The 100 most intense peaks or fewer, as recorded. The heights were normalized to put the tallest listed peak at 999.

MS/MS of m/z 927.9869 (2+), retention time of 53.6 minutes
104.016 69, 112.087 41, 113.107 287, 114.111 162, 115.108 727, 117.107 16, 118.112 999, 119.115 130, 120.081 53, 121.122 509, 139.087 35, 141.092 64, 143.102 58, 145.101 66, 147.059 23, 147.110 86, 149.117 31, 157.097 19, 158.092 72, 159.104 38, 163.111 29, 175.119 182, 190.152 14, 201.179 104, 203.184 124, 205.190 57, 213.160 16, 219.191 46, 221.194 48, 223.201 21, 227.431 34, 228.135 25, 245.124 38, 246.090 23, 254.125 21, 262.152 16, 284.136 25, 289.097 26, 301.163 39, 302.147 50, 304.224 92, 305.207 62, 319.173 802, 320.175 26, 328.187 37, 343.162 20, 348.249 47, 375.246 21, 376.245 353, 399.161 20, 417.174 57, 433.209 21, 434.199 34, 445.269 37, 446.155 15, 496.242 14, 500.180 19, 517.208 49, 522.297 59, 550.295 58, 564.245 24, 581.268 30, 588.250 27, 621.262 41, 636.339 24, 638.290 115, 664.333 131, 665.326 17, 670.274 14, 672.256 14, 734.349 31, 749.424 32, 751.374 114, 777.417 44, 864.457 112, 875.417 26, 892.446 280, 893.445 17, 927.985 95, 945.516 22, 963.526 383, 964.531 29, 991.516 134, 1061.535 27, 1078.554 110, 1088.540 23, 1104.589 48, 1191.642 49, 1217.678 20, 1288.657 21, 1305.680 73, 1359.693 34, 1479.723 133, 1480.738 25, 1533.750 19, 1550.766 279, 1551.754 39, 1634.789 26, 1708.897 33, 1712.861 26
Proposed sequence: [+304.2054]-AC[+71.0371]NLDVILGFDGSR
Match probability: 0.90
Error: -1.1 ppm
Intensity explained: 78%
Bonds covered: 13 of 13
Precursor neutral mass: 1853.959 Da
Assigned peaks:
| m/z | ion |
|---|---|
| 112.087 | Imm-R-NH3 |
| 113.107 | reporter ion |
| 114.111 | reporter ion |
| 115.108 | reporter ion |
| 117.107 | reporter ion |
| 118.112 | reporter ion |
| 119.115 | reporter ion |
| 121.122 | reporter ion |
| 158.092 | y1-NH3 |
| 175.119 | y1 |
| 213.160 | internal VI |
| 228.135 | internal NL |
| 245.124 | y2-NH3 |
| 262.152 | y2 |
| 289.097 | internal C[+71.0371]N |
| 301.163 | y3-H2O |
| 302.147 | y3-NH3 |
| 319.173 | y3 |
| 320.175 | y3 isotope |
| 328.187 | internal LDV |
| 343.162 | internal NLD |
| 376.245 | b1 |
| 417.174 | y4-NH3 |
| 433.209 | internal LGFD |
| 434.199 | y4 |
| 517.208 | internal C[+71.0371]NLD |
| 522.297 | a2 |
| 550.295 | b2 |
| 564.245 | y5-NH3 |
| 581.268 | y5 |
| 621.262 | y6-NH3 |
| 636.339 | a3 |
| 638.290 | y6 |
| 664.333 | b3 |
| 734.349 | y7-NH3 |
| 749.424 | a4 |
| 751.374 | y7 |
| 777.417 | b4 |
| 864.457 | y8 |
| 875.417 | b5-NH3 |
| 892.446 | b5 |
| 893.445 | b5 isotope |
| 927.985 | precursor²⁺ |
| 945.516 | y9-H2O |
| 963.526 | y9 |
| 964.531 | y9 isotope |
| 991.516 | b6 |
| 1061.535 | y10-NH3 |
| 1078.554 | y10 |
| 1191.642 | y11 |
| 1217.678 | b8 |
| 1288.657 | y12-NH3 |
| 1305.680 | y12 |
| 1479.723 | y13 |
| 1480.738 | y13 isotope |

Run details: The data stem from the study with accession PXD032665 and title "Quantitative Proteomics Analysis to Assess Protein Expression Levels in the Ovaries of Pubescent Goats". The sample is from Capra hircus. The proteins had been digested by trypsin. Spectrometer: Q Exactive HF.